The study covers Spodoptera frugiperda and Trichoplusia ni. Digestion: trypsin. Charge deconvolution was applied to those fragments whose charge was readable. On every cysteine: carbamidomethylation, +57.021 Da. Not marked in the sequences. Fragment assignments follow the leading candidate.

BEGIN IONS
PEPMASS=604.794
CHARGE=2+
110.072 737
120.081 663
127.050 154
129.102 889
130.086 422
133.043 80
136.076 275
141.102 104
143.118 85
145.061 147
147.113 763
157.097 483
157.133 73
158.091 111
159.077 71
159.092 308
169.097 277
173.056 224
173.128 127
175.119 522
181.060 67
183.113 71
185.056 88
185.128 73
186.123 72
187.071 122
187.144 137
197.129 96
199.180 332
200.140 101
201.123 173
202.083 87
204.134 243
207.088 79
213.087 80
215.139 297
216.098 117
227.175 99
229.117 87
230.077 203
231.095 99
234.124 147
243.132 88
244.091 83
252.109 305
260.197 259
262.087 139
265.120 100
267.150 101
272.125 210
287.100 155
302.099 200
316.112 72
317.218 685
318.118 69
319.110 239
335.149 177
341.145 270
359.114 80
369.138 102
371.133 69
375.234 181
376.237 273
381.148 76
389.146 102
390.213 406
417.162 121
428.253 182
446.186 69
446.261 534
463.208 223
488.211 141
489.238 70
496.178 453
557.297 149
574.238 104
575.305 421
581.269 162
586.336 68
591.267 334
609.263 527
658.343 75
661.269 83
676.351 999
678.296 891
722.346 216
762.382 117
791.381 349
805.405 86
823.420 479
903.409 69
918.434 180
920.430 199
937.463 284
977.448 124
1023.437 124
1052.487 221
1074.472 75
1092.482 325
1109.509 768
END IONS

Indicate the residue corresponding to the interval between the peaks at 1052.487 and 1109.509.
For a gap of 57.022, the match is glycine (G), with residue mass 57.021.

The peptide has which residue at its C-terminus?
K, that is, lysine.

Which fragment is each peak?
120.08: imm(F), 129.10: a2, 130.09: y1-NH3, 147.11: y1, 157.10: b2, 260.20: y2, 272.13: b3, 287.10: internal GDN, 316.11: internal EEG, 317.22: y3, 369.14: b4-NH3, 417.16: internal TEEG, 428.25: y4-H2O, 446.26: y4, 557.30: y5-H2O, 575.31: y5, 658.34: y6-H2O, 676.35: y6, 805.41: y7-H2O, 823.42: y7, 920.43: y8-NH3, 937.46: y8, 1052.49: y9, 1092.48: y10-NH3, 1109.51: y10

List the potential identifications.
{"VGDNFTEEGLK": "99%"}

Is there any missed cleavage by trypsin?
None were missed.